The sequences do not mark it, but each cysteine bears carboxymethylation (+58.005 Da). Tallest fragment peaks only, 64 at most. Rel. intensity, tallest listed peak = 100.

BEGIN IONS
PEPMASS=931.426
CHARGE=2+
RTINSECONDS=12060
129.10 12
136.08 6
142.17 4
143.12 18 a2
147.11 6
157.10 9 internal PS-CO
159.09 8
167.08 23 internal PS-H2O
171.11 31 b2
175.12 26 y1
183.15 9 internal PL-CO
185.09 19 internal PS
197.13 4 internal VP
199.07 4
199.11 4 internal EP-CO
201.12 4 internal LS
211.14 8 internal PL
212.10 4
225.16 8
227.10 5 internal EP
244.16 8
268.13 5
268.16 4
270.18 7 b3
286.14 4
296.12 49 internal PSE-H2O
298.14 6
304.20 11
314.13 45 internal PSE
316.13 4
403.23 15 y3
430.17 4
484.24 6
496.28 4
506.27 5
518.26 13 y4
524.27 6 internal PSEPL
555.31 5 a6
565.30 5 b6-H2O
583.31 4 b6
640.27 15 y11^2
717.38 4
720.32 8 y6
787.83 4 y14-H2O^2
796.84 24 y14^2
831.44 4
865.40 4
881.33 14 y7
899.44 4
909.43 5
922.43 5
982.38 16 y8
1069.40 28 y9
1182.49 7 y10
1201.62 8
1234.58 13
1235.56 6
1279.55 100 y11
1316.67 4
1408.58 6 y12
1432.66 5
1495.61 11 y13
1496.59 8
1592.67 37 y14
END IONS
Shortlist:
1. GLVPSEPLSTCSDDLDR [firm, 99%]
Modifications: only the fixed ones
Elemental formula: C76H124N20O32S
Intensity explained: 76%
Bonds covered: 13 of 16
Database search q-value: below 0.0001
Protein: Sorbin and SH3 domain containing 1 (SORBS1, F7IA03)
Residues: 921-937
Measured neutral mass: 1860.837 Da
Residues the ladder does not order: G1-L2, S12-D13, L15-D16

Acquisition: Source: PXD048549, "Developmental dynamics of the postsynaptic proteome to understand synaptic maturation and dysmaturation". The study's record names Callithrix jacchus and Mus musculus. Experimental condition: health: normal; time: adult; extract: postsynaptic density fraction. The protease here was trypsin. Setup: Q Exactive HF-X, HCD.